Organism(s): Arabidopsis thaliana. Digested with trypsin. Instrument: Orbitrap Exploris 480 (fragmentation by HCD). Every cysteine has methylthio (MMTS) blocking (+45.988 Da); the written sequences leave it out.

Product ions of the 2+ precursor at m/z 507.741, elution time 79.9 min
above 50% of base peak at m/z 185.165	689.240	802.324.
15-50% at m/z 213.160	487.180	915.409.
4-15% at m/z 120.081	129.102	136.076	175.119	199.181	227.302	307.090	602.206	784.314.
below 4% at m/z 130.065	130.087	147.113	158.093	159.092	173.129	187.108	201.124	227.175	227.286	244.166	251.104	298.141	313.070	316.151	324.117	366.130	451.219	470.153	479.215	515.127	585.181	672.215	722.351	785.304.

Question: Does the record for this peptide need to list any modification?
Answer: No, there is none to report.

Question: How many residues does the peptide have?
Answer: Residues: 8.

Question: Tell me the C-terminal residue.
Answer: That is arginine (R).

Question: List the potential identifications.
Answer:
  VLISDYCR (prob. 0.99)

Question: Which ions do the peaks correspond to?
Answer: y6 802.32 | a2 185.17 | y5 689.24 | b2 213.16 | y3 487.18 | y7 915.41 | y1 175.12 | y4 602.21 | LI-CO internal 199.18 | Y immonium 136.08 | y2-NH3 307.09 | y6-H2O 784.31 | y3-NH3 470.15 | y6-NH3 785.30 | IS internal 201.12 | IS-CO internal 173.13 | y5-NH3 672.22 | SDY internal 366.13 | ISD internal 316.15 | y2 324.12 | LI internal 227.18 | y4-NH3 585.18 | YC internal 313.07 | SDYC internal 515.13 | y1-NH3 158.09 | ISDY internal 479.22 | ISD-H2O internal 298.14

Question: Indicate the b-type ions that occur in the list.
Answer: b2.

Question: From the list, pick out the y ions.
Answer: y1, y2, y3, y4, y5, y6 and y7.

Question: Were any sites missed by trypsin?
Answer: Missed cleavages: none.